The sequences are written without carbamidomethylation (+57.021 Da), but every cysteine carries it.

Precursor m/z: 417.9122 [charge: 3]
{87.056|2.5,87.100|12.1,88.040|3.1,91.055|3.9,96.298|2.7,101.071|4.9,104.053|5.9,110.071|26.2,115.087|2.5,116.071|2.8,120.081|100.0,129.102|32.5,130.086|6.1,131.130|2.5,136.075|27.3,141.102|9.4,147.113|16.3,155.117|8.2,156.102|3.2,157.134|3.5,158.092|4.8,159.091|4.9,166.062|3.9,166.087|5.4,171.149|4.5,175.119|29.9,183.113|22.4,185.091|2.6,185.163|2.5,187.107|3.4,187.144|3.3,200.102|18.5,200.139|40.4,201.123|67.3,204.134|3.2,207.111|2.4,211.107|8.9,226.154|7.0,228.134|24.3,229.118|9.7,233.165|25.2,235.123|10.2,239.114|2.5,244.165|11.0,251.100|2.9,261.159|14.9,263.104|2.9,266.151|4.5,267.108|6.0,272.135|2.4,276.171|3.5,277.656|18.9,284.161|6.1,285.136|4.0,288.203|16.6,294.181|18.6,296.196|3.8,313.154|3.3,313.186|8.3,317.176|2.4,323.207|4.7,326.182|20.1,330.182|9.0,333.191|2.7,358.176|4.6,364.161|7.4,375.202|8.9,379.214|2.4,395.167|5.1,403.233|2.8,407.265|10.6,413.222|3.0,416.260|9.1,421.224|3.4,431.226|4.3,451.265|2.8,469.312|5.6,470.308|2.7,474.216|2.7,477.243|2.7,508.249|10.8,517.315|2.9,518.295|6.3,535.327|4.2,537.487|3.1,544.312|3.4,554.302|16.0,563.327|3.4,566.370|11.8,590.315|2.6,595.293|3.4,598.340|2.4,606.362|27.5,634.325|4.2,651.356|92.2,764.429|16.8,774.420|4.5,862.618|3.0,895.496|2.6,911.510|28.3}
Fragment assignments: {"87.056": "immonium N", "110.071": "immonium H", "120.081": "immonium F", "158.092": "y1-NH3", "175.119": "y1", "200.139": "a2", "211.107": "b2-NH3", "228.134": "b2", "233.165": "int. IF-CO", "239.114": "int. HE-CO", "261.159": "int. IF", "267.108": "int. HE", "277.656": "y4 2+", "288.203": "y2", "317.176": "y5-H2O 2+", "323.207": "b3-H2O", "326.182": "y5 2+", "364.161": "int. PHE", "375.202": "int. NIF", "477.243": "int. LPHE", "554.302": "y4", "634.325": "y5-NH3", "651.356": "y5", "911.510": "y7"}
Suggested sequence: INIFLPHEIR [99%]
Chemical formula: C59H94N16O14
Theoretical neutral mass: 1250.7135 Da
From protein: EF-hand calcium binding domain 5 (EFCAB5, A0AC11BUM7)
Residues: 1154-1163
Order taken from the database: I1-N2, F4-L5, H7-E8

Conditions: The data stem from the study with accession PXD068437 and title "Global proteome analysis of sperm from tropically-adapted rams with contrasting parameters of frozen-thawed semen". In terms of species, the sample is from Ovis aries. Washed sperm lysed in urea buffer, acetone-precipitated, reduced with DTT, alkylated with iodoacetamide, trypsin digested, C18 desalted; nano-UHPLC C18 with 170 min gradient, Q Exactive Plus, positive-mode DDA top-20 HCD, technical duplicates. Sample details: strain: hair sheep. The protease used was trypsin. Instrument of acquisition: Q Exactive Plus.